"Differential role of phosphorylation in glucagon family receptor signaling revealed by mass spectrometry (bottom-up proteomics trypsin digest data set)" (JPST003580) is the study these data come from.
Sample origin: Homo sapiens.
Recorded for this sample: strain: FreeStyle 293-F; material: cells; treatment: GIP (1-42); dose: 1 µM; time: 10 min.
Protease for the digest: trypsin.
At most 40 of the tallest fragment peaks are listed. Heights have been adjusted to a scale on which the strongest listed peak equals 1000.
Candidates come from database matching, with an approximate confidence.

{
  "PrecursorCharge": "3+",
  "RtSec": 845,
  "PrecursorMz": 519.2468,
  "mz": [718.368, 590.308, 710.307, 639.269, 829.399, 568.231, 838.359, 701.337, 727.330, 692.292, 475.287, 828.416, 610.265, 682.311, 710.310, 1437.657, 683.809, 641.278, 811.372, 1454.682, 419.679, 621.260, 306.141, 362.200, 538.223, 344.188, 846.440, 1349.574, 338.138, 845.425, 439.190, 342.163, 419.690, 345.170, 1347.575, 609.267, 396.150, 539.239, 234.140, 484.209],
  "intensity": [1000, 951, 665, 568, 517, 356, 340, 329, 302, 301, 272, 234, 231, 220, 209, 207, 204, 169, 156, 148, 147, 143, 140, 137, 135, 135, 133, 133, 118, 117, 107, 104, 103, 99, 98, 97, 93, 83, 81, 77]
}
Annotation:
mz,ion
234.140,y2
362.200,y3
475.287,y4
590.308,y5
718.368,y6
846.440,y7
1454.682,y13
439.190,b4
568.231,b5
639.269,b6
710.310,b7
838.359,b8
419.690,b8++
344.188,y3-H2O
345.170,y3-NH3
701.337,y6-NH3
828.416,y7-H2O
829.399,y7-NH3
683.809,y12-NH3++
1437.657,y13-NH3
621.260,b6-H2O
692.292,b7-H2O
682.311,a7
396.150,internal EHE
Plausible peptides: {"TAEHEAAQQDLQSK": "99%"}
Molecular formula: C63H102N20O26
Monoisotopic mass: 1554.7274 Da
Intensity explained: 71%
Bonds covered: 10 of 13
Protein match: Kinectin (KTN1, Q86UP2)
Order not shown by the fragments: A2-H4, S13-K14